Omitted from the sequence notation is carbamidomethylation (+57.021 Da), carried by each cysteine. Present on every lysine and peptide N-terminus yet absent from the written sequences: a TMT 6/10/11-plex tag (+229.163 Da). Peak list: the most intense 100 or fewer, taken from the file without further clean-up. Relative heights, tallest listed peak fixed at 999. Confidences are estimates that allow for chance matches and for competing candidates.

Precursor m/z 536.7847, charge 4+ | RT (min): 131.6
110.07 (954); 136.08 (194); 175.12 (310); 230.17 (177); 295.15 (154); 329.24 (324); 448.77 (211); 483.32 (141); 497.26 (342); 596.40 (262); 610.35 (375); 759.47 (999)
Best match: VPGLYHFSCMILANHR (near certain, 99%)
Mods: only the fixed ones | Mass error: +3.5 ppm | Matched intensity: 100% | Bonds covered: 8 of 15 | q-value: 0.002 | Observed mass: 2143.110 Da | Stretches of unproven order: P2-G3, F7-I11, A13-H15
Matched peaks: b5 = 759.47, H immonium = 110.07, y5 = 610.35, y4 = 497.26, b1 = 329.24, y1 = 175.12, b4 = 596.40, b6++ = 448.77, Y immonium = 136.08, tag ion = 230.17, y2-NH3 = 295.15, b3 = 483.32

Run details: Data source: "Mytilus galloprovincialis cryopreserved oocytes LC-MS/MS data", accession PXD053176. Species of origin: Mytilus galloprovincialis. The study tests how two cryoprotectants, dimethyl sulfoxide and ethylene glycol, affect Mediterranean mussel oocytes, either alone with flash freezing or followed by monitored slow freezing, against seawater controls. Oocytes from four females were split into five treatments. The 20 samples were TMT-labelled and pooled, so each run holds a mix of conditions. Recorded for this sample: material: oocytes; multiplexed conditions: seawater control, DMSO 1.5 M, ethylene glycol 1.5 M, each cryoprotectant with flash freezing or monitored slow freezing; fraction: 8. Enzymatic digestion was performed using trypsin. The mass spectrometer was LTQ Orbitrap Elite.